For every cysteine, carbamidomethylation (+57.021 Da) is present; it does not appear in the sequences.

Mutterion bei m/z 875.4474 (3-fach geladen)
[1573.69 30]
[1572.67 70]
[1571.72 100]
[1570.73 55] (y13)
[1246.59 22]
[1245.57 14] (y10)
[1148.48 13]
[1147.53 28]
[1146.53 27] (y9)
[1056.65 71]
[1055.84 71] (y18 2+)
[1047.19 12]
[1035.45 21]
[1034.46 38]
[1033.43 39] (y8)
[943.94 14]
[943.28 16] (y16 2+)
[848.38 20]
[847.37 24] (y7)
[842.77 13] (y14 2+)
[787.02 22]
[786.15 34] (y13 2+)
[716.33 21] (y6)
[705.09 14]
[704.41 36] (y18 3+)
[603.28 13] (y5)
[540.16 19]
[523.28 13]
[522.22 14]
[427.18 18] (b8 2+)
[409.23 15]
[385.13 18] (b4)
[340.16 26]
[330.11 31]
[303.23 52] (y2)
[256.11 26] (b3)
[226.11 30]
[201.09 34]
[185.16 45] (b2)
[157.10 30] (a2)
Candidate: ALAEEPQNSLPDIVIWMLQGDKR via the M+1 peak (prob. 0.25) / ALAEEPQN[Deamidated]SLPDIVIWMLQGDKR (prob. 0.25) / ALAEEPQ[Deamidated]NSLPDIVIWMLQGDKR (prob. 0.15) / none of these (prob. 0.35)

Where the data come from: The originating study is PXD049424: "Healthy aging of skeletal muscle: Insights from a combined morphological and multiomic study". Organism of origin: Homo sapiens. Sample conditions: material: skeletal muscle biopsy; clinical group: healthy (no neuromuscular disorder); extract: whole tissue protein lysate, tryptic digest. Protein cleavage by trypsin. For these measurements the instrument was Orbitrap Fusion Lumos and fragmentation was done by HCD. Fragment masses are of low resolution, good to about 0.5 m/z.